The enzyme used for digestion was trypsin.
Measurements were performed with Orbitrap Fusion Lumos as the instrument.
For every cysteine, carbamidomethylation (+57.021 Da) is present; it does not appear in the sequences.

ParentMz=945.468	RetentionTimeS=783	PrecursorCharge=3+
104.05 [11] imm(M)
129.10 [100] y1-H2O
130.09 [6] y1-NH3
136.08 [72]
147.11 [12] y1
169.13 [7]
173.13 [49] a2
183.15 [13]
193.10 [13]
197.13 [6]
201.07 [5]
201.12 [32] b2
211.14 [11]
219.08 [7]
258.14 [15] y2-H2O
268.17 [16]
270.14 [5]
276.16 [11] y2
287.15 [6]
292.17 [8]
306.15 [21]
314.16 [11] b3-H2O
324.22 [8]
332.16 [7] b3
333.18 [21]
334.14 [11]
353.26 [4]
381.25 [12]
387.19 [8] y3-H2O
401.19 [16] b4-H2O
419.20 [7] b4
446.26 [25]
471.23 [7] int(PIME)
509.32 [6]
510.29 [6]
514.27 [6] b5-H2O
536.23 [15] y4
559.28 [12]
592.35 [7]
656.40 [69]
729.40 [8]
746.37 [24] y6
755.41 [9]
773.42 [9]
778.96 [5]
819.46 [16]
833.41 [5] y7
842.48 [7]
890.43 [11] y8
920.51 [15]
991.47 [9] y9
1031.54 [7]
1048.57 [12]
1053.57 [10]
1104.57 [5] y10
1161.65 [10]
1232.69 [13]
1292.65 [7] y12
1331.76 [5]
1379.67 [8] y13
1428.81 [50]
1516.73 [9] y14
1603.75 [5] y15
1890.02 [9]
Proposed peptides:
  SLMSISNAGSGLLSHSSTLTGSPIMEEK 99%
Elemental formula: C118H200N32O44S2 | Bonds covered: 15 of 27 | Precursor neutral mass: 2833.382 Da